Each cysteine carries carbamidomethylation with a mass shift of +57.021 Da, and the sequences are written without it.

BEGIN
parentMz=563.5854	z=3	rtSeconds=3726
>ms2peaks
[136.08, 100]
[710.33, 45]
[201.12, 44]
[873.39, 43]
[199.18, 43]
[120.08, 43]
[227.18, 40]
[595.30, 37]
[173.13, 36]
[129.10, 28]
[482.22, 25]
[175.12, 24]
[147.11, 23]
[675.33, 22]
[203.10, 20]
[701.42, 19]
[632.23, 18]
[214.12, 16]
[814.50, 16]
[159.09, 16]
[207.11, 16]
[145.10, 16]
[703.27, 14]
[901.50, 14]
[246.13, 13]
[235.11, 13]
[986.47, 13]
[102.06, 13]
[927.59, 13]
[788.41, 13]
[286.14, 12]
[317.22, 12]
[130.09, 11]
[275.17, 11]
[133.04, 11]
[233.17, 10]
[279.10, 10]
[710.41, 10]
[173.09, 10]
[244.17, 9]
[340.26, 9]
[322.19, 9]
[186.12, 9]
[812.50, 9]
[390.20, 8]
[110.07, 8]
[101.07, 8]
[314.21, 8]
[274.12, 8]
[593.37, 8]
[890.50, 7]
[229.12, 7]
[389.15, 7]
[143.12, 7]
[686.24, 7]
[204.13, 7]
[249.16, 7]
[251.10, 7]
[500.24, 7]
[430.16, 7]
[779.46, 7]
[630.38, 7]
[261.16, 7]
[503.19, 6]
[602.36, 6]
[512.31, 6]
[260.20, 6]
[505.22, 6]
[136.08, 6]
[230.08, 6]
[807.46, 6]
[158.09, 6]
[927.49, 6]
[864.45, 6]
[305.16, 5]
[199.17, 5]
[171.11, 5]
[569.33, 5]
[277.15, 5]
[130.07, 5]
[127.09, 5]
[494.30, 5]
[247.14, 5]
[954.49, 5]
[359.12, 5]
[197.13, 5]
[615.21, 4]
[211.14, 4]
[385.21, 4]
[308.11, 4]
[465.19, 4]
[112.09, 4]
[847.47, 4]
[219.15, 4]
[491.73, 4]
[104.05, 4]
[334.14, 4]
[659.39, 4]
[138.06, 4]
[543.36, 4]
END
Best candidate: CIDNEALYDICFR
Probability correct: 99%
Modifications: only the fixed ones
Molecular formula: C72H109N19O24S2
Calculated monoisotopic mass: 1687.7334 Da
Error: +0.6 ppm
Explained intensity: 37%
Bond coverage: 11 of 12
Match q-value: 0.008
Stretches of unproven order: C1-I2
Peak annotations: 102.06 Imm-E | 112.09 Imm-R-NH3 | 120.08 Imm-F | 133.04 a1 | 136.08 Imm-Y | 158.09 y1-NH3 | 175.12 y1 | 246.13 a2 | 274.12 b2 | 305.16 y2-NH3 | 322.19 y2 | 359.12 internal DNE | 389.15 b3 | 430.16 internal DNEA | 465.19 y3-NH3 | 482.22 y3 | 503.19 b4 | 595.30 y4 | 615.21 b5-NH3 | 632.23 b5 | 686.24 b6-NH3 | 703.27 b6 | 710.33 y5 | 873.39 y6 | 986.47 y7

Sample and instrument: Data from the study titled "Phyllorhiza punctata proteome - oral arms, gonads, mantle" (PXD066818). The sample: organism: Phyllorhiza punctata; material: gonads; setting: aquarium-maintained adults. Enzyme used for proteolysis: trypsin. What were the spectra measured on? Q Exactive HF.